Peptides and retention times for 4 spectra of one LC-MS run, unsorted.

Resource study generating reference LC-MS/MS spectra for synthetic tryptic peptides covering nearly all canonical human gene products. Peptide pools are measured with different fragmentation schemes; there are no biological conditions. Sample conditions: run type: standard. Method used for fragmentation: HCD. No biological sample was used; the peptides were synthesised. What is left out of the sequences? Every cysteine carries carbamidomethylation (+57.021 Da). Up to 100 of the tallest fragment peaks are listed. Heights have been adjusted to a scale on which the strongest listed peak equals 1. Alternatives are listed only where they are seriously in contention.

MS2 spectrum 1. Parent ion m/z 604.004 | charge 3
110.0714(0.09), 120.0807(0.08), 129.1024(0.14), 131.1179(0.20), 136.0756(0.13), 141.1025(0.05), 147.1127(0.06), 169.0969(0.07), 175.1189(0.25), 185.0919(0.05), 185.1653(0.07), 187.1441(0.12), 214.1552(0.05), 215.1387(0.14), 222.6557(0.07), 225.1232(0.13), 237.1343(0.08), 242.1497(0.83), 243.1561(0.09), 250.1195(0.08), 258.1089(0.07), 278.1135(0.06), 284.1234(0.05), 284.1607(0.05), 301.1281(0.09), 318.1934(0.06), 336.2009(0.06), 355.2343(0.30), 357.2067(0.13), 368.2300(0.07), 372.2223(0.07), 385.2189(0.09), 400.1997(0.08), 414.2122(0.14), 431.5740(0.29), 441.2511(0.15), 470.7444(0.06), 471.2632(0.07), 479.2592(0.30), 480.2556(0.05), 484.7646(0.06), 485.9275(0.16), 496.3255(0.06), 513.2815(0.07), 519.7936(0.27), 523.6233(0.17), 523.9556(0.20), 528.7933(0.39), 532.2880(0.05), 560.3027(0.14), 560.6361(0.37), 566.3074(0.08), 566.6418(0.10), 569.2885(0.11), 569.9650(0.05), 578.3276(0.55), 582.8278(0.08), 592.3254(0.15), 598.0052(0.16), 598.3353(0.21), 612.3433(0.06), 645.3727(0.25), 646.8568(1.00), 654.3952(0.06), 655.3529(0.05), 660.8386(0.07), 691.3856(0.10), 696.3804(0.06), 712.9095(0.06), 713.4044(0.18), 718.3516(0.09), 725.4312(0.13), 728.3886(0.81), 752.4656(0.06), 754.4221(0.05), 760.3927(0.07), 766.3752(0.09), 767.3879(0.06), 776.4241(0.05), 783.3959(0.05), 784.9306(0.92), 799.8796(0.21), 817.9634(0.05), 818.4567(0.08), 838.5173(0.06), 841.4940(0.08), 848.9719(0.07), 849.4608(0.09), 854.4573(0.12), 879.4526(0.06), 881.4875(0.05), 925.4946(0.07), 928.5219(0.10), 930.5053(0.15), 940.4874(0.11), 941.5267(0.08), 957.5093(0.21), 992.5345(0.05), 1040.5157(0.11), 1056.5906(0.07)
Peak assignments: {"y1 +R": 175.1189, "y3^2+ +LR": 222.6557, "y8": 957.5093, "y8^2+": 479.2592, "y9^2+ +V": 528.7933, "y10^2+ +V": 578.3276, "y11^2+ +H": 646.8568, "y12^2+ +Y": 728.3886, "y12^3+": 485.9275, "y13^2+ +L": 784.9306, "y13^3+": 523.6233, "y14^3+ +Q": 566.3074, "b2 +LQ": 242.1497, "b3 +L": 355.2343, "b5 +YH": 655.3529, "b6 +V": 754.4221, "y8-NH3": 940.4874, "y8-NH3^2+": 470.7444, "y9-H2O^2+": 519.7936, "y13-NH3^2+": 776.4241, "b2-NH3": 225.1232, "a2": 214.1552, "precursor-H2O^3+": 598.0052, "internal-PS": 185.0919, "internal-HV": 237.1343, "internal-VPS": 284.1607, "internal-YH": 301.1281, "internal-HVV": 336.2009, "internal-YHV": 400.1997, "internal-LYH": 414.2122, "internal-LYHV": 513.2815, "imm. H": 110.0714, "imm. Y": 136.0756, "y13^3+ M+1": 523.9556, "y14^3+ M+1": 566.6418, "precursor-H2O^3+ M+1": 598.3353}
Shortlist:
1. LQLYHVVPSAEELRR, 0.99
Elution time: 33.8 minutes

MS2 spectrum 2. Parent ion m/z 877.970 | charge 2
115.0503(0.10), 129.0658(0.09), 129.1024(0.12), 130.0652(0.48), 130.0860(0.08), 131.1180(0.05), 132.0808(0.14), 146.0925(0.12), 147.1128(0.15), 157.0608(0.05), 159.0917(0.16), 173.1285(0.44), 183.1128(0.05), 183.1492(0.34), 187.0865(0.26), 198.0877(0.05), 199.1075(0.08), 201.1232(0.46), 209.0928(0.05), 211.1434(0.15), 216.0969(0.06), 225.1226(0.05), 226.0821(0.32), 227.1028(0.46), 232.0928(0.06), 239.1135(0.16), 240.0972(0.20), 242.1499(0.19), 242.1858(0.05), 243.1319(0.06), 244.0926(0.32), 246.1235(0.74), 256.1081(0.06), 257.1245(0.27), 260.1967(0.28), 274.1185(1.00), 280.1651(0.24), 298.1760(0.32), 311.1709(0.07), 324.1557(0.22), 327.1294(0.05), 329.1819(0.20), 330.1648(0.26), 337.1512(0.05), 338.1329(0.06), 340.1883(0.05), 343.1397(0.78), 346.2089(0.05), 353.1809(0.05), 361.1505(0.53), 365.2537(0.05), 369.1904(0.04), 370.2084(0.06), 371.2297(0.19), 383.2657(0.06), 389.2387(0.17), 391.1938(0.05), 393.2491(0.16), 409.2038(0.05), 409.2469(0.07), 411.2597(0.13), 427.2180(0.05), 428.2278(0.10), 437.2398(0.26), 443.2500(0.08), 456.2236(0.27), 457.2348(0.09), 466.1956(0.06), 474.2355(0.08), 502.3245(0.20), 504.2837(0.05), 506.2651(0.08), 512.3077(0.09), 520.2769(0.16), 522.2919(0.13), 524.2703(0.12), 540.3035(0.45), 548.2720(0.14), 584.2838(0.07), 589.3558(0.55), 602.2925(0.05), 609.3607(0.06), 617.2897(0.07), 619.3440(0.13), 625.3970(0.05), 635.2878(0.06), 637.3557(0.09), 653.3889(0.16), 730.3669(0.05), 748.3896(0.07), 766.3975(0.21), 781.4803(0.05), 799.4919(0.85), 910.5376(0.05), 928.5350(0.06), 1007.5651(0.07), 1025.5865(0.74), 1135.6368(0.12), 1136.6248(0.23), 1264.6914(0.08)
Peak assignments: {"y1 +K": 147.1128, "y2 +L": 260.1967, "y3 +E": 389.2387, "y4 +L": 502.3245, "y5 +S": 589.3558, "y7 +PI": 799.4919, "y8 +E": 928.5350, "y9 +P": 1025.5865, "b2 +SW": 274.1185, "b3 +S": 361.1505, "b4 +L": 474.2355, "b5 +Q": 602.2925, "y1-H2O": 129.1024, "y1-NH3": 130.0860, "y2-H2O": 242.1858, "y3-H2O": 371.2297, "y7-H2O": 781.4803, "y10-H2O": 1135.6368, "y10-NH3": 1136.6248, "b2-H2O": 256.1081, "b3-H2O": 343.1397, "b4-H2O": 456.2236, "b5-H2O": 584.2838, "a2": 246.1235, "internal-SL-CO": 173.1285, "internal-SL-H2O": 183.1128, "internal-PI-CO": 183.1492, "internal-PE-CO": 199.1075, "internal-SL": 201.1232, "internal-PE-H2O": 209.0928, "internal-PI": 211.1434, "internal-LE-H2O": 225.1226, "internal-PE": 227.1028, "internal-LQ": 242.1499, "internal-LE": 243.1319, "internal-QQ": 257.1245, "internal-PIS-H2O": 280.1651, "internal-PIS": 298.1760, "internal-SLQ-H2O": 311.1709, "internal-PEP": 324.1557, "internal-SLQ": 329.1819, "internal-SLE": 330.1648, "internal-EPI": 340.1883, "internal-LQQ": 370.2084, "internal-PISL": 411.2597, "internal-EPIS": 427.2180, "internal-PEPI": 437.2398, "internal-ISLE": 443.2500, "internal-PEPIS": 524.2703, "internal-PISLE": 540.3035, "internal-PEPISL": 637.3557, "internal-PISLEL": 653.3889, "imm. W": 159.0917}
Shortlist:
1. SWSLQQPEPISLELK, 0.99
Elution time: 47.1 minutes

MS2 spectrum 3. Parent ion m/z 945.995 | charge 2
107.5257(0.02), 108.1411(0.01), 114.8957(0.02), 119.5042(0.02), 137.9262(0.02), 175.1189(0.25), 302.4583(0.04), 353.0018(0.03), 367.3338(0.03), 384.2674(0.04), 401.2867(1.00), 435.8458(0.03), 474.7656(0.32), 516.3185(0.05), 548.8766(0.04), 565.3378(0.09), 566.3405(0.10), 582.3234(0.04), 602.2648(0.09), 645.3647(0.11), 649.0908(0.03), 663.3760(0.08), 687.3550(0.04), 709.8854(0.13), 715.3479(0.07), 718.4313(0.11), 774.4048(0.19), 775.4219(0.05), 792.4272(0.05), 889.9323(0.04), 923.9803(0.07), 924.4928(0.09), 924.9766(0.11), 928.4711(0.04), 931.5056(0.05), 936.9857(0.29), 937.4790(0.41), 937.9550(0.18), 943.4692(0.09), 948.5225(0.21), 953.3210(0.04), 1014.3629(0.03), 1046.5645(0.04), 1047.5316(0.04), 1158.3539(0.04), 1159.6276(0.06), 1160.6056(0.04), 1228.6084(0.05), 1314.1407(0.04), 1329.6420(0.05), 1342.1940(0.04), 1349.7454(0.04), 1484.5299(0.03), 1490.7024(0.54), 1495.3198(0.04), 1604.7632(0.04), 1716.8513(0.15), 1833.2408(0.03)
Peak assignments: {"y1 +R": 175.1189, "y3 +LL": 401.2867, "y4 +D": 516.3185, "y5 +F": 663.3760, "y6 +E": 792.4272, "y7 +R": 948.5225, "y7^2+": 474.7656, "y10^2+ +LLD": 645.3647, "y11^2+ +E": 709.8854, "y12^2+ +E": 774.4048, "b5": 602.2648, "b6 +L": 715.3479, "b8 +LD": 943.4692, "b10 +RE": 1228.6084, "b12 +FD": 1490.7024, "b14 +LL": 1716.8513, "y3-NH3": 384.2674, "y7-NH3": 931.5056, "y9-NH3": 1159.6276, "a6": 687.3550, "precursor-H2O^2+": 936.9857, "precursor-NH3^2+": 937.4790}
Shortlist:
1. LTEEELLDREFDLLR, 0.99
Elution time: 50.2 minutes

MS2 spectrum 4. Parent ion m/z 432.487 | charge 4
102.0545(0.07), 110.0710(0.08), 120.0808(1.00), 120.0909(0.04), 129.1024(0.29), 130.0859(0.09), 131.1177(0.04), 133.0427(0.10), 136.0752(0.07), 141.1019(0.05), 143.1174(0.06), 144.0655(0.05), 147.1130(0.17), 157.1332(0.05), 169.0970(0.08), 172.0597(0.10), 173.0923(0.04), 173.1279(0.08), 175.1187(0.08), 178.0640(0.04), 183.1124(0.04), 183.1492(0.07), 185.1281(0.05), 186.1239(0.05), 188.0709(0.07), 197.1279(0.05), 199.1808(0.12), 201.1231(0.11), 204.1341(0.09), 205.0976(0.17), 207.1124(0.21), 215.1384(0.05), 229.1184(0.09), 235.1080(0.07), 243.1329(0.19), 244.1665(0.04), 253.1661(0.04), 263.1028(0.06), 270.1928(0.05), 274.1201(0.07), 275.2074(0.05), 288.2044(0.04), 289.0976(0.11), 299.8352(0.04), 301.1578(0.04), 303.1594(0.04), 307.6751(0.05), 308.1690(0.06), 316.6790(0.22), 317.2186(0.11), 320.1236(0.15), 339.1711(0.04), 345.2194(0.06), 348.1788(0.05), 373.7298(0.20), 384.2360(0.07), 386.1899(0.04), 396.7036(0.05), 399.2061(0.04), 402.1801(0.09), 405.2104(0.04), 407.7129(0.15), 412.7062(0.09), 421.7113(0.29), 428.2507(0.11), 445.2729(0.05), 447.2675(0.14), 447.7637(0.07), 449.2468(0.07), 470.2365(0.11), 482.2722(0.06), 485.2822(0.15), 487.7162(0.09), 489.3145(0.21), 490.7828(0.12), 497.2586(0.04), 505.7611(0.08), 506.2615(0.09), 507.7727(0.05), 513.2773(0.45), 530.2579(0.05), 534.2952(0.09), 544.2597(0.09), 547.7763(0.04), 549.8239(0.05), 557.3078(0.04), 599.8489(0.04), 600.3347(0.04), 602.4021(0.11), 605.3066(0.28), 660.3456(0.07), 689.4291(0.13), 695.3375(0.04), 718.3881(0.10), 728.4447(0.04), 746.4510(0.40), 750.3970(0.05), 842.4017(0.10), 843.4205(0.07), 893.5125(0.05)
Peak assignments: {"y1 +K": 147.1130, "y4 +SRV": 489.3145, "y5 +I": 602.4021, "y6 +S": 689.4291, "y6^2+": 345.2194, "y7 +G": 746.4510, "y7^2+": 373.7298, "y8 +F": 893.5125, "y8^2+": 447.2675, "y9^2+ +S": 490.7828, "y10^2+ +S": 534.2952, "b2 +LR": 270.1928, "b3 +N": 384.2360, "b4 +E": 513.2773, "b5 +F": 660.3456, "y1-H2O": 129.1024, "y1-NH3": 130.0859, "y7-H2O": 728.4447, "y9-NH3^2+": 482.2722, "b2-NH3": 253.1661, "a4": 485.2822, "internal-FGSI": 405.2104, "imm. E": 102.0545, "imm. F": 120.0808}
Shortlist:
1. LRNEFSSFGSISRVK, 0.99
Elution time: 31.2 minutes